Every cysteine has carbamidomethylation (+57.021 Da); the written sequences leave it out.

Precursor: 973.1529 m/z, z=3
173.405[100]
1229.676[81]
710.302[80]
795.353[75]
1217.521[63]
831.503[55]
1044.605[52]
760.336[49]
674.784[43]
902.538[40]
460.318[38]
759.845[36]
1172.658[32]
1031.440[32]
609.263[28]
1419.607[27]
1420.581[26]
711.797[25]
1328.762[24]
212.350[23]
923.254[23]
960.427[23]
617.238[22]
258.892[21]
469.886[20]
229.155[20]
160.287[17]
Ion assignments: 229.155: y2-NH3 | 460.318: y4 | 831.503: y8 | 902.538: y9 | 1031.440: b10 | 1044.605: y11 | 1172.658: y12 | 1217.521: b11 | 1229.676: y13 | 1328.762: y14 | 1419.607: b13
Leading candidate: VPSQ[Deamidated]AEMTDAWMAVAVGQAAASNAVTIVK (70%)
Neutral mass: 2916.437 Da

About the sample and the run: The analysed material came from Ferrimicrobium acidiphilum DSM 19497. The proteins were cleaved with trypsin. Spectra from Orbitrap Fusion, fragmentation method HCD.